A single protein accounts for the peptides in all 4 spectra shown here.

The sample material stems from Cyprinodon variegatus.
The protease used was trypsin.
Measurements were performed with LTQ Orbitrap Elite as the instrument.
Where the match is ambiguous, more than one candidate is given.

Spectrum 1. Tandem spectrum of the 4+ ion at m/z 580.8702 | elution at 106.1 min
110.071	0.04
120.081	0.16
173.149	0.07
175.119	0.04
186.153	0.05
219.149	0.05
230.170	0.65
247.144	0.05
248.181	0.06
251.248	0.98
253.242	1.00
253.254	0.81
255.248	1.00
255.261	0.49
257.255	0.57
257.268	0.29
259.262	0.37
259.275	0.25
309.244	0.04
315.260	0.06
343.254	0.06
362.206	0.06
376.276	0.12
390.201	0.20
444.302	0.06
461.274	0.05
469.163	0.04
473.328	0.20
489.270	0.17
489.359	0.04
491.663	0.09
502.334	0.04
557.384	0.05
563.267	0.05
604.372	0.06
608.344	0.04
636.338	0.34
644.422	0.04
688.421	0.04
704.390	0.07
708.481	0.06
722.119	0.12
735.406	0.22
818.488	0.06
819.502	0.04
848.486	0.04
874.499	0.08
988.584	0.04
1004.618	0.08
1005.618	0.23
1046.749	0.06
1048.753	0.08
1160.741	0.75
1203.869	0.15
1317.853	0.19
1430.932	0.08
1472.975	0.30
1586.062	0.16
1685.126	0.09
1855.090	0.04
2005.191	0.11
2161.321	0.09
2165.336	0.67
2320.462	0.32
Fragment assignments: {"y1 +K(tmt)": 376.276, "y2 +L": 489.359, "y4 +K(tmt)K(tmt)": 1203.869, "y6++ +PD": 708.481, "y7 +G": 1472.975, "y7+++": 491.663, "y8 +I": 1586.062, "y9 +V": 1685.126, "y11+++ +VF": 644.422, "b1 +(tmt)-C(cam)": 390.201, "b2 +V": 489.270, "b3 +F": 636.338, "b4 +V": 735.406, "b5 +I": 848.486, "a1": 362.206, "a2": 461.274, "a3": 608.344, "parent": 2320.462, "immonium F": 120.081, "tag ion": 230.170}
Sequences that fit: {"(tmt)-C(cam)VFVIGPDK(tmt)K(tmt)LK(tmt)": 0.99}

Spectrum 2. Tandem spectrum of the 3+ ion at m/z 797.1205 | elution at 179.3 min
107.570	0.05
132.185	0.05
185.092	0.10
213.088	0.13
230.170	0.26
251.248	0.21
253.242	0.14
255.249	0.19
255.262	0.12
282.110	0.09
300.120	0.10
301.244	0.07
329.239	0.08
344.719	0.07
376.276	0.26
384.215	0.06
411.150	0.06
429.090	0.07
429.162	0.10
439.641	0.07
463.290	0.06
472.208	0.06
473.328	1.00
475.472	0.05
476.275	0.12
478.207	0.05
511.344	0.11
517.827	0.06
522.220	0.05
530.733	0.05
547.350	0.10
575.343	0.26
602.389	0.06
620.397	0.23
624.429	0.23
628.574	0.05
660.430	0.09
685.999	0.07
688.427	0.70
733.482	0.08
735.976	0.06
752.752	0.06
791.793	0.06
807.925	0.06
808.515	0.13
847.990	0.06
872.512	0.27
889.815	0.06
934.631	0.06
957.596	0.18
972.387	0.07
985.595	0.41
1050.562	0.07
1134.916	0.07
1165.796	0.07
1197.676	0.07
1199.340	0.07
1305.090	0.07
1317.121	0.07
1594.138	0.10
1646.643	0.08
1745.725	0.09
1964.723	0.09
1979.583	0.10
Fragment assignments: {"y1 +K(tmt)": 376.276, "y2 +P": 473.328, "y3 +F": 620.397, "y4 +L": 733.482, "b1 +(tmt)-V": 329.239, "b2 +M(ox)": 476.275, "b3 +V": 575.343, "b4 +I": 688.427, "b6 +PS": 872.512, "b7 +L": 985.595, "b9 +PD": 1197.676, "y3-H2O": 602.389, "b3-CH4SO": 511.344, "b4-CH4SO": 624.429, "b6-CH4SO": 808.515, "a1": 301.244, "a3": 547.350, "a4": 660.430, "a7": 957.596, "int. PS": 185.092, "int. PD": 213.088, "int. PDS-H2O": 282.110, "int. PDS": 300.120, "int. PDSE": 429.162, "tag ion": 230.170}
Sequences that fit: {"(tmt)-VM(ox)VIPSLPDSEATALFPK(tmt)": 0.99}

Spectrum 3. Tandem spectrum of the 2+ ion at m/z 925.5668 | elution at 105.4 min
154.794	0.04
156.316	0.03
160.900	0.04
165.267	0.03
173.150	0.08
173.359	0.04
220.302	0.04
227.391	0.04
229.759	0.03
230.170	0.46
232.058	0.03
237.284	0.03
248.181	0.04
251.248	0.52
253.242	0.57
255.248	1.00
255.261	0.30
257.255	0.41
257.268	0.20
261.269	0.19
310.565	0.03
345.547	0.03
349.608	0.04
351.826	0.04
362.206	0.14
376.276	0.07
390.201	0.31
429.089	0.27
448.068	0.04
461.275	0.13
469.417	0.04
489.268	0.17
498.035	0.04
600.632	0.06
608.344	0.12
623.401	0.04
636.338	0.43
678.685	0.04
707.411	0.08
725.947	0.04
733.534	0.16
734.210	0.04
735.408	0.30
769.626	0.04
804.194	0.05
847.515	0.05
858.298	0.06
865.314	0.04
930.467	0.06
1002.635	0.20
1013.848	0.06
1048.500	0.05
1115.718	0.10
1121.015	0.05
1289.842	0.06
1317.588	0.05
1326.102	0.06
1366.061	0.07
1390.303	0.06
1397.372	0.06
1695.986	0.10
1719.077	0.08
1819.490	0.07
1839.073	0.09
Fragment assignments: {"y1 +K(tmt)": 376.276, "y2 +K(tmt)": 733.534, "y5 +GPD": 1002.635, "y6 +I": 1115.718, "b1 +(tmt)-C(cam)": 390.201, "b2 +V": 489.268, "b3 +F": 636.338, "b4 +V": 735.408, "a1": 362.206, "a2": 461.275, "a3": 608.344, "a4": 707.411, "tag ion": 230.170}
Sequences that fit: {"(tmt)-C(cam)VFVIGPDK(tmt)K(tmt)": 0.99}

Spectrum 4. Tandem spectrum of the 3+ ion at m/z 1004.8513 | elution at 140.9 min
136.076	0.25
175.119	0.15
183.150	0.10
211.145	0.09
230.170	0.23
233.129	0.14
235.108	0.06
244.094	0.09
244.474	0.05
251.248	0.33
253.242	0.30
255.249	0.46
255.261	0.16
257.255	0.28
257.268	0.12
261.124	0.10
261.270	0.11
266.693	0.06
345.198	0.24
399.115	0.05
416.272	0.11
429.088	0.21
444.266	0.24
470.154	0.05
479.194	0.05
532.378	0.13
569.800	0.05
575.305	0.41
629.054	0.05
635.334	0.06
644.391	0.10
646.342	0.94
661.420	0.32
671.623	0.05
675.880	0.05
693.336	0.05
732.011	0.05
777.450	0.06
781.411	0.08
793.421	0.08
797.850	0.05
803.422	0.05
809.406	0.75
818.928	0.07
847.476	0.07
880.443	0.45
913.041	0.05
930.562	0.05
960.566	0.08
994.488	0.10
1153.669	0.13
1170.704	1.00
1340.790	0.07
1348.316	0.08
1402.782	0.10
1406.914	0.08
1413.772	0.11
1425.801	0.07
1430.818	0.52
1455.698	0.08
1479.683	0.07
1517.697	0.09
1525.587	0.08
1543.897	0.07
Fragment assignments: {"y1 +R": 175.119, "y2 +K(tmt)": 532.378, "y2++": 266.693, "y3 +E": 661.420, "y5 +AD": 847.476, "y6 +I": 960.566, "y8 +PI": 1170.704, "y10 +PY": 1430.818, "y11 +L": 1543.897, "b1 +(tmt)-D": 345.198, "b2 +V": 444.266, "b3 +M": 575.305, "b4 +A": 646.342, "b5 +Y": 809.406, "b6 +A": 880.443, "b7 +N": 994.488, "y3-NH3": 644.391, "y8-NH3": 1153.669, "a2": 416.272, "a5": 781.411, "int. LP-CO": 183.150, "int. LP": 211.145, "int. PY-CO": 233.129, "int. AY": 235.108, "int. NE": 244.094, "int. PY": 261.124, "immonium Y": 136.076, "tag ion": 230.170}
Sequences that fit: {"(tmt)-DVMAYANEGDSSLPYPIIADEK(tmt)R": 0.99}

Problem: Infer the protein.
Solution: Peroxiredoxin-6 (A0A3Q2E494).

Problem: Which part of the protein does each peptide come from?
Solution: DVMAYANEGDSSLPYPIIADEKR (84-106), CVFVIGPDKK (131-140), CVFVIGPDKKLK (131-142), VMVIPSLPDSEATALFPK (185-202).

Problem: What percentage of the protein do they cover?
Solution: covered=53; length=221 residues; coverage=24%